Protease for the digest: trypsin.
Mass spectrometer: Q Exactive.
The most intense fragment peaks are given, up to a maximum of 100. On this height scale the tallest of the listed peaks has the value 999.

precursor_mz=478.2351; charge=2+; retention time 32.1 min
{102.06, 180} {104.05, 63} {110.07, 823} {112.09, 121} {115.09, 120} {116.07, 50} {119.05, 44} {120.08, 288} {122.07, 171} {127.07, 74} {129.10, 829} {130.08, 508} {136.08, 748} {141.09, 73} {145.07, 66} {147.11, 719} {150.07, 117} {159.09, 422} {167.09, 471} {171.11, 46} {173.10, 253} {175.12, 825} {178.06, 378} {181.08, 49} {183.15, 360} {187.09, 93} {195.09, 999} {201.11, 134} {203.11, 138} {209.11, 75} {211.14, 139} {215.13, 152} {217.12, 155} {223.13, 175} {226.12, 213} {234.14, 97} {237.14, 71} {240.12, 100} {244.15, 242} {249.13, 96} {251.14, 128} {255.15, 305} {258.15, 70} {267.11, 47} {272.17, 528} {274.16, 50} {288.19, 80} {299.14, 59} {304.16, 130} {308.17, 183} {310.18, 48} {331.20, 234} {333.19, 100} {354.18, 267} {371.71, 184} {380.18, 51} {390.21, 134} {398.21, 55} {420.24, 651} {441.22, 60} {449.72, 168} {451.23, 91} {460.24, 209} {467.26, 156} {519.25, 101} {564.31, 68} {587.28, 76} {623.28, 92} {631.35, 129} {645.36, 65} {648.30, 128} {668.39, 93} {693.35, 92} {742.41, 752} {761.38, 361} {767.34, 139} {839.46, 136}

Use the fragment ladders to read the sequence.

The neutral mass calculated from the precursor m/z 478.2351 and charge 2+ is 954.456 Da.

Beginning at water plus a proton (19.018), read the y ions from the C-terminus:
y1 147.11: +128.09 = K
y2 333.19: +186.08 = W
y3 390.21: +57.02 = G
y4 519.25: +129.04 = E
y5 648.30: +129.05 = E
y6 761.38: +113.08 = L/I
Last y -> MH+ (whole peptide): 194.08 = possibly G + H

The b ions, taken from the N-terminus, build up from a proton (1.007):
b2 195.09: +194.08 = possibly G + H
b3 308.17: +113.08 = L/I
b ion 623.28: +315.11 = possibly E + W
Last b ion to whole peptide (MH+, less water): 314.17 = possibly K + W

What the steps support is {194.08}LEEGWK; they leave the rest open. L is written for L/I.

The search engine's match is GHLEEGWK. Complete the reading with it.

GH weighs 194.080, for the gap of 194.08.
Peptide mass: 954.456 Da (calculated).

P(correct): 0.99
Explained peaks:
mz,ion
147.11,y1
333.19,y2
390.21,y3
519.25,y4
648.30,y5
761.38,y6
449.72,y7^2
195.09,b2
308.17,b3
623.28,b6
130.08,y1-NH3
441.22,y7-NH3^2
167.09,a2
102.06,Imm-E
110.07,Imm-H
159.09,Imm-W